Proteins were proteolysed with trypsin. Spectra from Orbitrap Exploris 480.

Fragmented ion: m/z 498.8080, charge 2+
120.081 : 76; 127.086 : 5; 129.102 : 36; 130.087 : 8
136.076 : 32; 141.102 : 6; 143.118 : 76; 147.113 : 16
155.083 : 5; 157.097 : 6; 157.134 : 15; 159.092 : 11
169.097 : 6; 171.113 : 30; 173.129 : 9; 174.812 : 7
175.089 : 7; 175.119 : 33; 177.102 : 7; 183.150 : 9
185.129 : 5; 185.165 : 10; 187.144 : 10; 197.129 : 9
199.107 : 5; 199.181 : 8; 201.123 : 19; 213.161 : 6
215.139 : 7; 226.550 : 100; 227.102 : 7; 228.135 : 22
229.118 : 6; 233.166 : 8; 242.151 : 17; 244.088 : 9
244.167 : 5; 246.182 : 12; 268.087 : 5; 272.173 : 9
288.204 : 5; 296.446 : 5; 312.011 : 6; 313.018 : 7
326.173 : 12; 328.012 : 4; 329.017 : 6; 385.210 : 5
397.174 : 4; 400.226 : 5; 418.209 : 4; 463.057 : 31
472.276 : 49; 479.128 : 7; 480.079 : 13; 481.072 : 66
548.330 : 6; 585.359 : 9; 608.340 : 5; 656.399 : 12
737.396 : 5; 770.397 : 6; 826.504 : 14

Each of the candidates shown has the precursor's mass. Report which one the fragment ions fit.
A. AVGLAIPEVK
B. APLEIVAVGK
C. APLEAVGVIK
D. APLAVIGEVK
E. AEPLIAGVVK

AVGLAIPEVK (A).

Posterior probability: 99%
Peak identities:
129.10,y1-H2O
130.09,y1-NH3
143.12,a2
147.11,y1
171.11,b2
228.14,b3
242.15,int(GLA)
246.18,y2
326.17,int(PEV)
472.28,y4
585.36,y5
656.40,y6
826.50,y8